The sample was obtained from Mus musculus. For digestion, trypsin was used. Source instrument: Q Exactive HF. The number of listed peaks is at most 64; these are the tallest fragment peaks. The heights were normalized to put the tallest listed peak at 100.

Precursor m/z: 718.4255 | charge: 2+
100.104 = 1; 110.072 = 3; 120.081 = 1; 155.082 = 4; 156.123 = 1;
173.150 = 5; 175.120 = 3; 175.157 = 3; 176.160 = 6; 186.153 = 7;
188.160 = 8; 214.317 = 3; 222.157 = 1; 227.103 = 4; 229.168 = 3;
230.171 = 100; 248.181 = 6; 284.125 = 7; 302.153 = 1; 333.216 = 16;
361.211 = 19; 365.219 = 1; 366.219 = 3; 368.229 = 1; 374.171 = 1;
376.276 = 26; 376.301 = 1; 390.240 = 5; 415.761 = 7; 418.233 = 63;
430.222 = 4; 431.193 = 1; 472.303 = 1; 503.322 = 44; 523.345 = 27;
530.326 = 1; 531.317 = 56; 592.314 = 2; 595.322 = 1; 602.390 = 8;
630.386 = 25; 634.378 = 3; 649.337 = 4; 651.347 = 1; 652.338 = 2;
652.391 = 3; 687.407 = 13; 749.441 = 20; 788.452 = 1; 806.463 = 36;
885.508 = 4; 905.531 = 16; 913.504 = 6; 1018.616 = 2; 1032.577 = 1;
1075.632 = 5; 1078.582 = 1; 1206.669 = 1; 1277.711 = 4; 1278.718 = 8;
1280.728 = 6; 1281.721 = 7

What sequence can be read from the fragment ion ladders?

The uncharged mass of the precursor at m/z 718.4255 (2+) is 1434.836 Da.

y ions read from the C-terminal end; the starting point is water plus a proton (19.018):
y1 376.276: +357.258 = K(+229.16)
y2 523.345: +147.069 = F
y3 652.391: +129.046 = E
y4 749.441: +97.050 = P
y5 806.463: +57.022 = G
y6 905.531: +99.068 = V
y7 1018.616: +113.085 = L/I
y8 1075.632: +57.016 = G
Whole peptide (MH+) minus the last y ion: 360.21 = M with the terminal +229.16

b series, read from the N-terminus, starting from a proton (1.007):
b1 361.211: +360.204 = M with the terminal +229.16
b2 418.233: +57.022 = G
b3 531.317: +113.084 = L/I
b4 630.386: +99.069 = V
b5 687.407: +57.021 = G
b7 913.504: +226.097 = a gap that could be E + P
MH+ minus water minus the last b ion: 504.33 = a gap that could be F + K(+229.16)

The matched peptide reads [+229.1629]-MGIVGPEFK[+229.1629] and has a calculated mass of 1434.831 Da. Caveat: nothing in these steps tells L from I.

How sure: 99%
Assignments: [(120.08, "immonium F"), (155.08, "int(GP)"), (227.10, "int(PE)"), (230.17, "cleaved tag"), (284.13, "int(GPE)"), (333.22, "a1"), (361.21, "b1"), (366.22, "y4-H2O^2+"), (374.17, "int(PEF)"), (376.28, "y1"), (390.24, "a2"), (418.23, "b2"), (431.19, "int(GPEF)"), (503.32, "a3"), (523.35, "y2"), (531.32, "b3"), (602.39, "a4"), (630.39, "b4"), (634.38, "y3-H2O"), (652.39, "y3"), (687.41, "b5"), (749.44, "y4"), (788.45, "y5-H2O"), (806.46, "y5"), (885.51, "a7"), (905.53, "y6"), (913.50, "b7"), (1018.62, "y7"), (1075.63, "y8")]